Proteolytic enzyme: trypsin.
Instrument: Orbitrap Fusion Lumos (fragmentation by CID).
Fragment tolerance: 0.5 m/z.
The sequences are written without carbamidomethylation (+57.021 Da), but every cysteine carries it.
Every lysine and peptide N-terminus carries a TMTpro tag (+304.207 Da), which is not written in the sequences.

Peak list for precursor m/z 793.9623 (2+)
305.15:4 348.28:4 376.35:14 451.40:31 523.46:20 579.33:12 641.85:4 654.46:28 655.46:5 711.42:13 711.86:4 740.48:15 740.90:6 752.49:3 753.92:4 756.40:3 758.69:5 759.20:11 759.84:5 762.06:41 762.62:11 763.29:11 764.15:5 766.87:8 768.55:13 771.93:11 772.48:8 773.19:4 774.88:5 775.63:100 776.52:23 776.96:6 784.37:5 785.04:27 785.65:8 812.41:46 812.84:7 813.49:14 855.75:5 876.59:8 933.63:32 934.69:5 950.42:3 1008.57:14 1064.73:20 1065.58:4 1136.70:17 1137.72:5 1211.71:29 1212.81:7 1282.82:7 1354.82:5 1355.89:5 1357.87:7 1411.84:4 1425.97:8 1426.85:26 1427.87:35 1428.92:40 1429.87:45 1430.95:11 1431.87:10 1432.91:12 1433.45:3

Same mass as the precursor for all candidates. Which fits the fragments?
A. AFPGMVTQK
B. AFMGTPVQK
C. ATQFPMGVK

(B)
Compare the matched b and y ions: 8 for A, 14 for B and 5 for C.

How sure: 0.99
Matched peaks:
| m/z | ion |
|---|---|
| 348.28 | a(1) |
| 376.35 | b(1) |
| 451.40 | y(1) |
| 523.46 | b(2) |
| 579.33 | y(2) |
| 654.46 | b(3) |
| 655.46 | b(3) 13C |
| 711.42 | b(4) |
| 758.69 | y(4)-NH3 |
| 775.63 | y(4) |
| 776.52 | y(4) 13C |
| 785.04 | prec-H2O++ |
| 812.41 | b(5) |
| 876.59 | y(5) |
| 933.63 | y(6) |
| 934.69 | y(6) 13C |
| 1008.57 | b(7) |
| 1064.73 | y(7) |
| 1065.58 | y(7) 13C |
| 1136.70 | b(8) |
| 1137.72 | b(8) 13C |
| 1211.71 | y(8) |
| 1212.81 | y(8) 13C |